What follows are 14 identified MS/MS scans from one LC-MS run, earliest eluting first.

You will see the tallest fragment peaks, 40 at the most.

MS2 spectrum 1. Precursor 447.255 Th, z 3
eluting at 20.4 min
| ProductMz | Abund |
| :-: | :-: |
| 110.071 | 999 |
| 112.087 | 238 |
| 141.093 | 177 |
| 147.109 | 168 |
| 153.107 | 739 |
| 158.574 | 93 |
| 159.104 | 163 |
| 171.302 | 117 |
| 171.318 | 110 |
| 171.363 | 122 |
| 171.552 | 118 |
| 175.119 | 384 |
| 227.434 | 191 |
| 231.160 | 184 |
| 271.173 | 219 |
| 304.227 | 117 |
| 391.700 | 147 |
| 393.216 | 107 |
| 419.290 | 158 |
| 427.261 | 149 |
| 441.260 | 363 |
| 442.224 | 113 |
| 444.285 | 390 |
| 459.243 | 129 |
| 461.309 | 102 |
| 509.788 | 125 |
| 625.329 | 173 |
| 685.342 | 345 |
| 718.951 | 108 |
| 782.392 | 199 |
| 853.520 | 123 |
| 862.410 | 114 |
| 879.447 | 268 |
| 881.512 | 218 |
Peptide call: [iTRAQ8plex]-RPPPEHFR - 99%
Ion assignments: 110.071 H immonium; 112.087 R-NH3 immonium; 175.119 y1; 231.160 b1++; 271.173 b2-NH3++; 391.700 y6++; 441.260 b5++; 442.224 y3-NH3; 459.243 y3; 461.309 b1; 509.788 b6++; 685.342 y5; 782.392 y6; 853.520 a5; 862.410 y7-NH3; 879.447 y7; 881.512 b5

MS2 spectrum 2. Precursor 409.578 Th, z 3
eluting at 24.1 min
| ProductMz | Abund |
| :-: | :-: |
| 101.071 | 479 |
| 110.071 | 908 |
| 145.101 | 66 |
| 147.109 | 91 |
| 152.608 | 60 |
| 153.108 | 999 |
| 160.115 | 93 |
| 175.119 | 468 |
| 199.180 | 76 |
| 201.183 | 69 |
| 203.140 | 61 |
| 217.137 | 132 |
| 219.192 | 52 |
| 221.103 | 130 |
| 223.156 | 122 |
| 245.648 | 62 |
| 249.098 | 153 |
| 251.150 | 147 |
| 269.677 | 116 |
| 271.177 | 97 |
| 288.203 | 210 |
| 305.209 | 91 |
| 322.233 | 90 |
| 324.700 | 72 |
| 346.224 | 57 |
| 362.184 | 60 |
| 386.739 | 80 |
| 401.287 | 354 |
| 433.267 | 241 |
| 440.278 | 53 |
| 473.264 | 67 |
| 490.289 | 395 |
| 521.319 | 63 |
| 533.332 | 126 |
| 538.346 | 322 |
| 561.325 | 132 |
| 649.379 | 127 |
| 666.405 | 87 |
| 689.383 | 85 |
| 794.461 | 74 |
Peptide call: [iTRAQ8plex]-QGAQHLLR - 99%
Ion assignments: 101.071 Q immonium; 110.071 H immonium; 175.119 y1; 223.156 int HL-CO; 251.150 int HL; 269.677 y4++; 271.177 y2-NH3; 288.203 y2; 401.287 y3; 433.267 b1; 473.264 b2-NH3; 490.289 b2; 521.319 y4-NH3; 533.332 a3; 538.346 y4; 561.325 b3; 649.379 y5-NH3; 666.405 y5; 689.383 b4; 794.461 y7

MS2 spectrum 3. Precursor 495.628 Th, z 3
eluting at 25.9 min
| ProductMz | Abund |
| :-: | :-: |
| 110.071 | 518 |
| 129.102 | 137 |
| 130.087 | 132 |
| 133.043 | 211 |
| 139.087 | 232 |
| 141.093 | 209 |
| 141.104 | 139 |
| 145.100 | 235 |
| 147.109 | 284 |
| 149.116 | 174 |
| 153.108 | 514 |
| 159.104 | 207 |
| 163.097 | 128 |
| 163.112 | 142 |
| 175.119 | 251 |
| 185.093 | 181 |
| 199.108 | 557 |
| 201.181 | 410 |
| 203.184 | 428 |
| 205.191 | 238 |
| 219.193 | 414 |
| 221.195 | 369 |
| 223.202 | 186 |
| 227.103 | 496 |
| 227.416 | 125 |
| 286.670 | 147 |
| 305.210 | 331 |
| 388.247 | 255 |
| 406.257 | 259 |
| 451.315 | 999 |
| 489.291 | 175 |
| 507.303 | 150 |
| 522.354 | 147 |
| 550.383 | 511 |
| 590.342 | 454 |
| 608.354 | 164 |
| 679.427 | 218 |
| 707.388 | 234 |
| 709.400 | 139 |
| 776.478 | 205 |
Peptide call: [iTRAQ8plex]-TTTTPEVK[iTRAQ8plex] - 99%
Ion assignments: 305.210 intact tag; 406.257 b1; 451.315 y1; 489.291 b2-H2O; 507.303 b2; 550.383 y2; 590.342 b3-H2O; 608.354 b3; 679.427 y3; 709.400 b4; 776.478 y4

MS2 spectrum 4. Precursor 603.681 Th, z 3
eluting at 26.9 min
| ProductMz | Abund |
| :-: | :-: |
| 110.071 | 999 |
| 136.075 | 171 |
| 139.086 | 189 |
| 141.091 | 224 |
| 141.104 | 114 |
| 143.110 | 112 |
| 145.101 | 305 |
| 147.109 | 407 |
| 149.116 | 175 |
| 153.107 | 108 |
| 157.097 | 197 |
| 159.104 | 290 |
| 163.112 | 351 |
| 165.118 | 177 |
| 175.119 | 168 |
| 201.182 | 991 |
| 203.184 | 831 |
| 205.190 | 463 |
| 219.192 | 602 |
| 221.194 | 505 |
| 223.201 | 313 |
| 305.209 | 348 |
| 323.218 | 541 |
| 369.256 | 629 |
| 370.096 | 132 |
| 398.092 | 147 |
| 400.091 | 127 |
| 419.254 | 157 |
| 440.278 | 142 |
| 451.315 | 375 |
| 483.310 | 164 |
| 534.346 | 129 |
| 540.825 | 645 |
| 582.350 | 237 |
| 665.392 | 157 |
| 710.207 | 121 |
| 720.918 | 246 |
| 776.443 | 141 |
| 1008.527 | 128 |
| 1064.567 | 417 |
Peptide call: [iTRAQ8plex]-K[iTRAQ8plex]VEDM[Oxidation]MK[iTRAQ8plex] - 90%; alternatively [iTRAQ8plex]-K[iTRAQ8plex]VEDMM[Oxidation]K[iTRAQ8plex] - 5%
The doubt is over which residue is modified.
Ion assignments for the leading candidate: 305.209 intact tag; 369.256 b1++; 451.315 y1; 483.310 b3++; 540.825 b4++; 582.350 y2; 665.392 y3-CH4SO; 1008.527 y6-CH4SO

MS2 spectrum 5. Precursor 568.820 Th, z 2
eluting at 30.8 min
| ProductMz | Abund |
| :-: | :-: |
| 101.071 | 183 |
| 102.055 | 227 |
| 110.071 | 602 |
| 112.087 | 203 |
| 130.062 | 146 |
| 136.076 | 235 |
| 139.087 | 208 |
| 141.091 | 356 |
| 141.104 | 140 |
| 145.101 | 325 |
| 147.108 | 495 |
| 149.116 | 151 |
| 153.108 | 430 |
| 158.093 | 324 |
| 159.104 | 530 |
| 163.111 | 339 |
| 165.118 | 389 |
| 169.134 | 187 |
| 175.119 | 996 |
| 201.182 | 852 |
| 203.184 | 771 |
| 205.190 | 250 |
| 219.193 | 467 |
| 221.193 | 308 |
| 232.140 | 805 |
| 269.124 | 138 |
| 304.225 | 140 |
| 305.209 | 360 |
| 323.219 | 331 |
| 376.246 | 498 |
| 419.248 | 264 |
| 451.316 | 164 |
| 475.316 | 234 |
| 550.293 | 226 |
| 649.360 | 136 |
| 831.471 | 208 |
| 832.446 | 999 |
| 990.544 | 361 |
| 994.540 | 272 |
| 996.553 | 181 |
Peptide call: [iTRAQ8plex]-NMVLAER - 90%
Ion assignments: 102.055 E immonium; 112.087 R-NH3 immonium; 158.093 y1-NH3; 175.119 y1; 419.248 b1; 550.293 b2; 649.360 b3

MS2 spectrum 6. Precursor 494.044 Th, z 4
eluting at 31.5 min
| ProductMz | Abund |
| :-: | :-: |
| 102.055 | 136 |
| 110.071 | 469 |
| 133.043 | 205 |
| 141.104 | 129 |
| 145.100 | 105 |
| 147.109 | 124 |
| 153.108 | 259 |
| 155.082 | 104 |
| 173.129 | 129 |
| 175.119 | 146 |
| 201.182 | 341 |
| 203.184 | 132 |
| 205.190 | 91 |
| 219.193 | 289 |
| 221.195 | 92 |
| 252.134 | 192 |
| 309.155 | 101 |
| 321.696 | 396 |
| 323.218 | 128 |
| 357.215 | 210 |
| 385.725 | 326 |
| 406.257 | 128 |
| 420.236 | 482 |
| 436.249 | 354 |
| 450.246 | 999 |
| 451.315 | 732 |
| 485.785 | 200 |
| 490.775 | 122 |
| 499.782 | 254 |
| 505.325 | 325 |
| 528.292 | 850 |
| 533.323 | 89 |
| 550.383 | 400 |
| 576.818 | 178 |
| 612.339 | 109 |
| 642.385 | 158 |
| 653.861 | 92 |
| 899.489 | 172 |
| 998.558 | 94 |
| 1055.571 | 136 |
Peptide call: [iTRAQ8plex]-TVHAGEVGPATVVK[iTRAQ8plex] - 99%
Ion assignments: 102.055 E immonium; 110.071 H immonium; 155.082 int GP; 321.696 b3++; 357.215 b4++; 385.725 b5++; 406.257 b1; 450.246 b6++; 451.315 y1; 490.775 b7-H2O++; 499.782 b7++; 505.325 b2; 528.292 b8++; 550.383 y2; 576.818 b9++; 612.339 b10++; 642.385 b3; 653.861 b11-H2O++; 899.489 b6; 998.558 b7; 1055.571 b8

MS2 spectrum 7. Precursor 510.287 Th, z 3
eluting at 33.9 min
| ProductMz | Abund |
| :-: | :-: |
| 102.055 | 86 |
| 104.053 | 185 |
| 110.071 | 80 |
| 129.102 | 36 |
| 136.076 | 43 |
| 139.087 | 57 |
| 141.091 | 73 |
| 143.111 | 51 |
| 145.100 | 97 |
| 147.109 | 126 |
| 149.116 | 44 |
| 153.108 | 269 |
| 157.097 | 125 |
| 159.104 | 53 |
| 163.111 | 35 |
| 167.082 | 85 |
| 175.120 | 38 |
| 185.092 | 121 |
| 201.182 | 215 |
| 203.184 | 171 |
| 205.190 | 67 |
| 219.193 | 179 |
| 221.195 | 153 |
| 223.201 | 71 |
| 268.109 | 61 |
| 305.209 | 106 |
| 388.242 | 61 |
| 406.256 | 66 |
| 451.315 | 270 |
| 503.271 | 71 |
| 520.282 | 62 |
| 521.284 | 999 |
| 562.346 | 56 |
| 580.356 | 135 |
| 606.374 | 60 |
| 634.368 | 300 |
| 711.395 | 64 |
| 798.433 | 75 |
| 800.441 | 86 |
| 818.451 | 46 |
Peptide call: [iTRAQ8plex]-TDLPSMEK[iTRAQ8plex] - 99%
Ion assignments: 102.055 E immonium; 104.053 M immonium; 157.097 int PS-CO; 167.082 int PS-H2O; 185.092 int PS; 305.209 intact tag; 406.256 b1; 451.315 y1; 503.271 b2-H2O; 521.284 b2; 562.346 y2-H2O; 580.356 y2; 606.374 a3; 634.368 b3; 711.395 y3; 798.433 y4; 800.441 b5-H2O; 818.451 b5

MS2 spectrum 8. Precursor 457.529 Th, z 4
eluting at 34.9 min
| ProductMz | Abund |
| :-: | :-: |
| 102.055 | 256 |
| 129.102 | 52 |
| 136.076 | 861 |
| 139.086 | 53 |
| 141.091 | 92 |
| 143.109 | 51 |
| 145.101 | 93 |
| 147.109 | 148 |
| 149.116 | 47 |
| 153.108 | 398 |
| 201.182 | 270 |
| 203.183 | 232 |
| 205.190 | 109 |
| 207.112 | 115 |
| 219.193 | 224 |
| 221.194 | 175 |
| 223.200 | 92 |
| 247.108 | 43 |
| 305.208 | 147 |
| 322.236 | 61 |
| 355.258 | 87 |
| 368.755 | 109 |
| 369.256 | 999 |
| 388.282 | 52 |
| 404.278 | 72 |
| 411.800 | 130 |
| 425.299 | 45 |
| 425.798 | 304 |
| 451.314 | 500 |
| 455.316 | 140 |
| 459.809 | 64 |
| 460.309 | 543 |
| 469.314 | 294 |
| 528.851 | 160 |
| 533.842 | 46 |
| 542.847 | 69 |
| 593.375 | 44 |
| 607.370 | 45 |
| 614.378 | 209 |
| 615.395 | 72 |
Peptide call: [iTRAQ8plex]-K[iTRAQ8plex]LSFEYK[iTRAQ8plex] - 90%
Ion assignments: 102.055 E immonium; 136.076 Y immonium; 305.208 intact tag; 369.256 b1++; 425.798 b2++; 451.314 y1; 460.309 b3-H2O++; 469.314 b3++; 533.842 b4-H2O++; 542.847 b4++; 607.370 b5++; 614.378 y2

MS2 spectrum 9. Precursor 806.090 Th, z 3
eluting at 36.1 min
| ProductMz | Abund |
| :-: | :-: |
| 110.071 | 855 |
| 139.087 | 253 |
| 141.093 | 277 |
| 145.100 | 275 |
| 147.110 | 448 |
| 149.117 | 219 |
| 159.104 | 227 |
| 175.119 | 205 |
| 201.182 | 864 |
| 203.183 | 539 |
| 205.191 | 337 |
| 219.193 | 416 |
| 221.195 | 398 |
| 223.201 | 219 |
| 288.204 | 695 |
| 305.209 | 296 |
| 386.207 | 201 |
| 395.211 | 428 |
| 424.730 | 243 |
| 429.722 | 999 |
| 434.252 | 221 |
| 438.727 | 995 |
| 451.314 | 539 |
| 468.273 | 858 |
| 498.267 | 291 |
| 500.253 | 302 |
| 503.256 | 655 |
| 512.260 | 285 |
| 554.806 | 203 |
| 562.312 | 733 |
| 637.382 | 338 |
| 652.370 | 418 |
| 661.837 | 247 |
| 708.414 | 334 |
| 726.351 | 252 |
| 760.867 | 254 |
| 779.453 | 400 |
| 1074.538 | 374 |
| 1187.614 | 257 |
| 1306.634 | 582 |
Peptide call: [iTRAQ8plex]-YPSHSFIGEESVAAGEK[iTRAQ8plex] - 99%
Ion assignments: 110.071 H immonium; 305.209 intact tag; 386.207 b4-H2O++; 395.211 b4++; 429.722 b5-H2O++; 438.727 b5++; 451.314 y1; 468.273 b1; 503.256 b6-H2O++; 512.260 b6++; 637.382 y3; 661.837 b9++; 708.414 y4; 726.351 b10++; 760.867 b11-H2O++; 779.453 y5

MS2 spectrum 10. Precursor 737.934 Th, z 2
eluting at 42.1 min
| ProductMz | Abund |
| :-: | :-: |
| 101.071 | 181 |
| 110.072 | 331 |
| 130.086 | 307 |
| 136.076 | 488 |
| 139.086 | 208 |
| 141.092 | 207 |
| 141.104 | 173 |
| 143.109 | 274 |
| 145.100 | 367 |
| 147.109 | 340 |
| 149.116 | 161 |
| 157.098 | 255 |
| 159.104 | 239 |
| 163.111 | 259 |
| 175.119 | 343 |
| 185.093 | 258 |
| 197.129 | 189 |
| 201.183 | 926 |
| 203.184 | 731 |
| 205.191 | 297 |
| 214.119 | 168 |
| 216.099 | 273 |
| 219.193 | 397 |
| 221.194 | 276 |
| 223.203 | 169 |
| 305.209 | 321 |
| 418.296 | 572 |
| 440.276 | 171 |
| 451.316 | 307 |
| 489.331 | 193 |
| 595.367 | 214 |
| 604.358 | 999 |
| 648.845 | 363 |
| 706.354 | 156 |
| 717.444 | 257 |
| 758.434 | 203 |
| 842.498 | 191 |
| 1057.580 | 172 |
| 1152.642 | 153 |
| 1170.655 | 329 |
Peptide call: [iTRAQ8plex]-LADLYGSK[iTRAQ8plex] - 99%
Ion assignments: 136.076 Y immonium; 305.209 intact tag; 418.296 b1; 451.316 y1; 489.331 b2; 595.367 y3; 604.358 b3; 717.444 b4; 758.434 y4; 1057.580 y7

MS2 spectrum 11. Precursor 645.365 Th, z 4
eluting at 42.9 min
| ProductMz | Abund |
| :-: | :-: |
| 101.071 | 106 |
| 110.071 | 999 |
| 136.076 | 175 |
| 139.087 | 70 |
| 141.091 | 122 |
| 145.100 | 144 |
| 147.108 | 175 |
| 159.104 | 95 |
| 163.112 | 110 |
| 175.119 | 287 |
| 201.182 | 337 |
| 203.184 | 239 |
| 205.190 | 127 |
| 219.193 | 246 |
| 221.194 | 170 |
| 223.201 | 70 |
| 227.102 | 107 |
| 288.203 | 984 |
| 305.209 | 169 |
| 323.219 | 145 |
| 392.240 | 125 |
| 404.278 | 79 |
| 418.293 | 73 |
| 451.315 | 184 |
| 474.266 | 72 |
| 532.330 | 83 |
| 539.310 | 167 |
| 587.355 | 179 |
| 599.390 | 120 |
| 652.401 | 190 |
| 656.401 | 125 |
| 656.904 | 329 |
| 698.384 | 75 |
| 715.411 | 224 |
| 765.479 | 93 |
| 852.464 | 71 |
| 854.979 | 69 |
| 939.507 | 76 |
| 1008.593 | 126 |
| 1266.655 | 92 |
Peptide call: [iTRAQ8plex]-SFLLK[iTRAQ8plex]DPETSHQLADLR - 99%
Ion assignments: 101.071 Q immonium; 110.071 H immonium; 175.119 y1; 227.102 int PE; 288.203 y2; 392.240 b1; 474.266 y4; 539.310 b2; 587.355 y5; 599.390 b5++; 652.401 b3; 656.904 b6++; 698.384 y6-NH3; 715.411 y6; 765.479 b4; 852.464 y7; 854.979 b10-H2O++; 939.507 y8; 1266.655 y11

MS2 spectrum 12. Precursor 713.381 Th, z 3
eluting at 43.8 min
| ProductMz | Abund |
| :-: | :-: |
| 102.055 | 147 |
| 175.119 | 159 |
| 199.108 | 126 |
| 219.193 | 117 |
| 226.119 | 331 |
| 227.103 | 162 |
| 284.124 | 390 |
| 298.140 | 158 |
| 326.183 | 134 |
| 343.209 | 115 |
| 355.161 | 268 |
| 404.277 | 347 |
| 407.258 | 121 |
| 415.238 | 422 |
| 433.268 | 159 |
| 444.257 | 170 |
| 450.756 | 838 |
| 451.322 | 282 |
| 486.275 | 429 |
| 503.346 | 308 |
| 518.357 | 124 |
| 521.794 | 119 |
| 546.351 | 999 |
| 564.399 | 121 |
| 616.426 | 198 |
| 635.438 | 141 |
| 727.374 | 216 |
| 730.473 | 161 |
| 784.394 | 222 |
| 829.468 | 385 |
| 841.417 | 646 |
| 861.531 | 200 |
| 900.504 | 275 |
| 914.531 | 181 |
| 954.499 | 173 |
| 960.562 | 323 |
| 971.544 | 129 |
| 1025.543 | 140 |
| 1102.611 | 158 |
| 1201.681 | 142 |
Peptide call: [iTRAQ8plex]-AGLPGEAAAAALGGPGETPAR - 90%
Ion assignments: 102.055 E immonium; 175.119 y1; 284.124 int PGE; 326.183 y3-NH3; 343.209 y3; 355.161 int PGEA; 433.268 b2; 444.257 y4; 518.357 a3; 546.351 b3; 727.374 y7; 784.394 y8; 829.468 b6; 841.417 y9; 900.504 b7; 954.499 y10; 971.544 b8; 1025.543 y11

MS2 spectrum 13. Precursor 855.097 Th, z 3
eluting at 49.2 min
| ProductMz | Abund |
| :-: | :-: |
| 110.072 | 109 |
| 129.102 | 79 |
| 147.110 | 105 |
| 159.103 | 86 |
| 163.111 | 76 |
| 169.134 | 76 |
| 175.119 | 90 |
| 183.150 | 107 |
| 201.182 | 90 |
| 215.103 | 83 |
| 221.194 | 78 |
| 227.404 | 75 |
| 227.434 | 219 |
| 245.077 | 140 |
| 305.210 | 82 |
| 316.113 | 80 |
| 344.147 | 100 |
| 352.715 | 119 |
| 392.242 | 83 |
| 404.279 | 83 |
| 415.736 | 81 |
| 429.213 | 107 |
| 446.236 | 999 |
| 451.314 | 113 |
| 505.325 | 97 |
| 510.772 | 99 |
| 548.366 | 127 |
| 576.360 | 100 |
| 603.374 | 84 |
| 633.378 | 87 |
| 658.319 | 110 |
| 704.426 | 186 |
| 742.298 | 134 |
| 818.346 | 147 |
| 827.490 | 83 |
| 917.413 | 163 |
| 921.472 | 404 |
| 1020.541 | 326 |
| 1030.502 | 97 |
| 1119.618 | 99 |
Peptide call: [iTRAQ8plex]-SLAGAC[Carbamidomethyl]GVVDEAVLVC[Carbamidomethyl]PDPSSR - 99%
Ion assignments: 175.119 y1; 215.103 int VD; 245.077 int DE; 305.210 intact tag; 316.113 int DEA; 344.147 int VDE; 392.242 b1; 429.213 y4-NH3; 446.236 y4; 505.325 b2; 548.366 a3; 576.360 b3; 633.378 b4; 658.319 y6; 704.426 b5; 818.346 y7; 917.413 y8; 921.472 b7; 1020.541 b8; 1030.502 y9; 1119.618 b9

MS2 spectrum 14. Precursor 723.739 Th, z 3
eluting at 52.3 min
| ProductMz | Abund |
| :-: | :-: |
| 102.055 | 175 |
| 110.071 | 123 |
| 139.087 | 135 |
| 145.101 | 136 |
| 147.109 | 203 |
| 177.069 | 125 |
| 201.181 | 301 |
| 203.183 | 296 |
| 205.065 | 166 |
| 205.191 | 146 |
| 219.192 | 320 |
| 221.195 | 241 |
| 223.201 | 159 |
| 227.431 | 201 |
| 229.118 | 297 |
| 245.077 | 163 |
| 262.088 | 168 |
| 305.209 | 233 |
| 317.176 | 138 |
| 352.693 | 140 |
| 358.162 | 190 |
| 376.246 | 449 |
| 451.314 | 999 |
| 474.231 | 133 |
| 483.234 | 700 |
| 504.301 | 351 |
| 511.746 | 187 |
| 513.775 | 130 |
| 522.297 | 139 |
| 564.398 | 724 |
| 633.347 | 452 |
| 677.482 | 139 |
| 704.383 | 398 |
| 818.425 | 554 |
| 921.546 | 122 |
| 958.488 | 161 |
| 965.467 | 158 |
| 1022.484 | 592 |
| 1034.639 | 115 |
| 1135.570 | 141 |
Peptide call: [iTRAQ8plex]-AQEANM[Oxidation]GLLDEILK[iTRAQ8plex] - 99%
Ion assignments: 102.055 E immonium; 177.069 int M[Oxidation]G-CO; 205.065 int M[Oxidation]G; 229.118 int LD; 245.077 int DE; 305.209 intact tag; 376.246 b1; 451.314 y1; 504.301 b2; 564.398 y2; 633.347 b3; 677.482 y3; 704.383 b4; 818.425 b5; 921.546 y5; 958.488 b7-CH4SO; 965.467 b6; 1022.484 b7; 1034.639 y6; 1135.570 b8

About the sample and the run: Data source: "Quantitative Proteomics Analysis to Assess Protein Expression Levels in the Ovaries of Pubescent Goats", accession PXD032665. Taxonomy: Capra hircus. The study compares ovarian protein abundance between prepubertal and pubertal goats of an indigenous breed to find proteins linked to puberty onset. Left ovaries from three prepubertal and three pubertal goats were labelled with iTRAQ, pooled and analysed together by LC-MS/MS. Sample conditions: strain: Anhui white goat; material: ovary; itraq mix: prepubertal and pubertal ovaries. Digestion: trypsin. Mass spectrometer used: Q Exactive HF.